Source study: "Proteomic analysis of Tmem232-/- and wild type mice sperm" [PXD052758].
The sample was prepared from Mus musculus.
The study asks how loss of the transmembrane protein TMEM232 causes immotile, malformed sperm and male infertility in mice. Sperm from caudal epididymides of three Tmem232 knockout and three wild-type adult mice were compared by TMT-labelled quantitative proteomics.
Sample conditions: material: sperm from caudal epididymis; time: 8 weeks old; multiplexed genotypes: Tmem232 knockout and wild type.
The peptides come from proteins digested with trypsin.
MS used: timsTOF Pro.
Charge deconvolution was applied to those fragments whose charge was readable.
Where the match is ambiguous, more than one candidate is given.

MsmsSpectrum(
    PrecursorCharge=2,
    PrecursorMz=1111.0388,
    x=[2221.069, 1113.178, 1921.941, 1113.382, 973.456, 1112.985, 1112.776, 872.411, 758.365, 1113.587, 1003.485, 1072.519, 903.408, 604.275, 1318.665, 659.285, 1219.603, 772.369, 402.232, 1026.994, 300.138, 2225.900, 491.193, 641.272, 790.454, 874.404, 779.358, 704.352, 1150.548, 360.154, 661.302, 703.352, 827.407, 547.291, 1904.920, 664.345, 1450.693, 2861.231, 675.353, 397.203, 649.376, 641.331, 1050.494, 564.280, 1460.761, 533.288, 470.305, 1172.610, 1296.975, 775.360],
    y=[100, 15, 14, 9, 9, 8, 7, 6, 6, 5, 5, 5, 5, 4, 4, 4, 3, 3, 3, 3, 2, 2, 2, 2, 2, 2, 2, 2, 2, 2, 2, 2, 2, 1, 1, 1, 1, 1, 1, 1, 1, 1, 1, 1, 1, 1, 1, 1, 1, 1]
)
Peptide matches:
1. PAMPFDLMVFVTNPDGSPASK | almost certain
Modified residues: none
Calculated mass: 2220.0595 Da
Precursor error: +1.6 ppm
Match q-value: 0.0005
Protein match: Complement C3 (C3, P01027)
Organism: Mus musculus
Precursor neutral mass: 2220.063 Da
Order not fixed by the main ion series: P1-A2, P4-D6, D15-S17, P18-K21
What each peak is:
b3: 300.14
internal-PFD: 360.15
y4: 402.23
internal-MPFD: 491.19
internal-PFDLM: 604.28
b6-H2O: 641.27
b6: 659.29
y7: 661.30
internal-PFDLMV: 703.35
y8: 758.37
b7: 772.37
y9: 872.41
b8: 903.41
y10: 973.46
y19++: 1026.99
y11: 1072.52
y12: 1219.60
y13: 1318.67
y18-NH3: 1904.92
y18: 1921.94
parent: 2221.07